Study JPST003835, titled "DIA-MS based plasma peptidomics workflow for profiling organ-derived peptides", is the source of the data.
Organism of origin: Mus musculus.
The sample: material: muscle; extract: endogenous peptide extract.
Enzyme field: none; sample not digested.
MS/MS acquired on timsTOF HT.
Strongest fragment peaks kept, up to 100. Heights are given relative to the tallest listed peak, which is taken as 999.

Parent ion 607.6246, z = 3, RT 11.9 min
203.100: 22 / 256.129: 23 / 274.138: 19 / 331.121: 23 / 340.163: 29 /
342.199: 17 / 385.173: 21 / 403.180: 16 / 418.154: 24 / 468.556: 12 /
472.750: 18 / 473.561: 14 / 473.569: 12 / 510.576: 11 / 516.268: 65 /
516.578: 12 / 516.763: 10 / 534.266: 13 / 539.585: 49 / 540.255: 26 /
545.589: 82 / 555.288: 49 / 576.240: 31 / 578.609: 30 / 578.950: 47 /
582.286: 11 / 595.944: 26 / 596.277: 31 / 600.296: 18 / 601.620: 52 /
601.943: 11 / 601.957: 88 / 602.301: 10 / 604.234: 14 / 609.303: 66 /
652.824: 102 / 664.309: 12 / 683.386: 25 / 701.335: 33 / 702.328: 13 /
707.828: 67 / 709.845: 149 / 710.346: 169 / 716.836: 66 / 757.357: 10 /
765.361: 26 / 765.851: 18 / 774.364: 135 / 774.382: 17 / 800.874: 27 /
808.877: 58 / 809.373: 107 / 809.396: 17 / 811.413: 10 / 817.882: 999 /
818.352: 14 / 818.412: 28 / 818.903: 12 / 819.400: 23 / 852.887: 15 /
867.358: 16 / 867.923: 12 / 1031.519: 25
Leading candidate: SVSENSWSNFKSKHPS, 0.99
PTMs: none | Formula: C79H117N23O27 | Monoisotopic mass: 1819.8489 Da | Bonds covered: 12 of 15
Peak annotations:
| m/z | ion |
|---|---|
| 203.100 | y2 |
| 256.129 | b3-H2O |
| 274.138 | b3 |
| 340.163 | y3 |
| 342.199 | y6²⁺ |
| 385.173 | b4-H2O |
| 403.180 | b4 |
| 418.154 | int SENS |
| 472.750 | y8²⁺ |
| 516.268 | y9²⁺ |
| 516.578 | y13³⁺ |
| 545.589 | y14³⁺ |
| 555.288 | y5 |
| 578.609 | y15³⁺ |
| 600.296 | y10-H2O²⁺ |
| 601.620 | precursor-H2O³⁺ |
| 601.943 | precursor-NH3³⁺ |
| 601.957 | precursor-H2O³⁺ iso1 |
| 609.303 | y10²⁺ |
| 652.824 | y11²⁺ |
| 683.386 | y6 |
| 701.335 | y12-NH3²⁺ |
| 709.845 | y12²⁺ |
| 710.346 | y12²⁺ iso1 |
| 765.361 | y13-H2O²⁺ |
| 765.851 | y13-NH3²⁺ |
| 774.364 | y13²⁺ |
| 800.874 | b14-H2O²⁺ |
| 808.877 | y14-H2O²⁺ |
| 809.373 | y14-NH3²⁺ |
| 817.882 | y14²⁺ |
| 1031.519 | y9 |